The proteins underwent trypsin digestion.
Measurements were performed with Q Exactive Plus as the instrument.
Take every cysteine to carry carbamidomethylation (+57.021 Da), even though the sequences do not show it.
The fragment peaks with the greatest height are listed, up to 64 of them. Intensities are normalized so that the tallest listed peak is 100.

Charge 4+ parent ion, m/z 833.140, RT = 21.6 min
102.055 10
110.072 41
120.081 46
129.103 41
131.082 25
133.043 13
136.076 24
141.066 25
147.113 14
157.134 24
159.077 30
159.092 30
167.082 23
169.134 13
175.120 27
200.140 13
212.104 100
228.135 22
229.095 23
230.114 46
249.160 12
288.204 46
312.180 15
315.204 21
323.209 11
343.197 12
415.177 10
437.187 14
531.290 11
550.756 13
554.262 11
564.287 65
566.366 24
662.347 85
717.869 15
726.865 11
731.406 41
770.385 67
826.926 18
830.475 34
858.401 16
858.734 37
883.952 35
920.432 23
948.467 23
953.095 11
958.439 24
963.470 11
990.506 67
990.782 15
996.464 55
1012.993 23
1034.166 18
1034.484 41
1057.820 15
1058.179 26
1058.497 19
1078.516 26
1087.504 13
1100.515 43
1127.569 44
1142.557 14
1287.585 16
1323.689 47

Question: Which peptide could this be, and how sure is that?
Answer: ASALNNWCEKMEENLSEPVHCVSLNEIR (0.99)

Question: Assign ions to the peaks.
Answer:
ion	m/z
y1	175.120
y2	288.204
y4	531.290
y6	731.406
y7	830.475
y8	990.506
y9	1127.569
y9²⁺	564.287
y11	1323.689
y11²⁺	662.347
y12²⁺	726.865
y13²⁺	770.385
y14²⁺	826.926
y15²⁺	883.952
y16²⁺	948.467
y17²⁺	1012.993
y18²⁺	1078.516
y19²⁺	1142.557
y21³⁺	858.401
y22³⁺	920.432
y23³⁺	958.439
y24³⁺	996.464
y26³⁺	1057.820
b2	159.077
b3	230.114
b4	343.197
y12-H2O²⁺	717.869
b2-H2O	141.066
b3-H2O	212.104
b6-NH3	554.262
a2	131.082
a4	315.204
internal LN-CO	200.140
internal LN	228.135
internal NN	229.095
internal NNW	415.177
immonium E	102.055
immonium H	110.072
immonium C(cam)	133.043
immonium W	159.092
y21³⁺+i	858.734

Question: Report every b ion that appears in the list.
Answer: b2, b3 and b4.

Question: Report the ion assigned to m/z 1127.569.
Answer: You are looking at y9 at m/z 1127.569, which corresponds to the last 9 residues (HCVSLNEIR), charge 1+.

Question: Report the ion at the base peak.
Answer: m/z 212.104 = b3-H2O; the first 3 residues (ASA), charge 1+ after loss of water.

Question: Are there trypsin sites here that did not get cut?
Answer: Count: 1. Location: after K10.